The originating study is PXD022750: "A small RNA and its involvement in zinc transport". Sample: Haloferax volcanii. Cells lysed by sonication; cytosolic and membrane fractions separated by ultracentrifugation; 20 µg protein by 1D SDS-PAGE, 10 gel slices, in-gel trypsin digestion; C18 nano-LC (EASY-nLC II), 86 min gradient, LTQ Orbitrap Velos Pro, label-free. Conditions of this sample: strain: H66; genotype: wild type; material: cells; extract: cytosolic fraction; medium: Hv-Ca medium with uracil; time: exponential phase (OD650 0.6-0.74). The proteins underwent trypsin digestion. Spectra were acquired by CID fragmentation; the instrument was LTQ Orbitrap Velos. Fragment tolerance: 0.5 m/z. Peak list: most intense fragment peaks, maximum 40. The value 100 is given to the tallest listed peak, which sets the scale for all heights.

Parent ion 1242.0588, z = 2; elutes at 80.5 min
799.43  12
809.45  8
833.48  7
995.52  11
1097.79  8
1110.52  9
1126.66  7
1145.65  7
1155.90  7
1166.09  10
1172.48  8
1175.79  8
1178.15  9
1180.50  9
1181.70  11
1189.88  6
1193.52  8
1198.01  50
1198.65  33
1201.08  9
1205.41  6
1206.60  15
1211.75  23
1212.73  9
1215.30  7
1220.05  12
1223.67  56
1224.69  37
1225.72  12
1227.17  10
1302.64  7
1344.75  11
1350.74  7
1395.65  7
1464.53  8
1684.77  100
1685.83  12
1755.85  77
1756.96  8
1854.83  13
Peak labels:
- 1684.77: y14
- 1755.85: y15
- 1854.83: y16
- 799.43: b8
- 1685.83: y14 M+1
- 1181.70: y10
- 995.52: y8
- 1344.75: y11
- 1110.52: y9
- 1175.79: y21-H2O++
- 1756.96: y15 M+1
- 809.45: y7
- 1302.64: b12
Top candidate: DLSVDVVAPDQYADWFADADDR
P(correct): 0.90
Modifications: none
Formula: C109H155N27O40
Theoretical neutral mass: 2482.0925 Da
Precursor error: +4.3 ppm
Matched intensity: 43%
Bond coverage: 8 of 21
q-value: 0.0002
Protein match: Cobaltochelatase subunit CobN (cobN, A0A8T5CIJ4)
Residues: 441-462
Organism: Haloferax volcanii
Precursor neutral mass: 2482.103 Da
Order not fixed by the main ion series: D1-V6, P9-Q11, F16-R22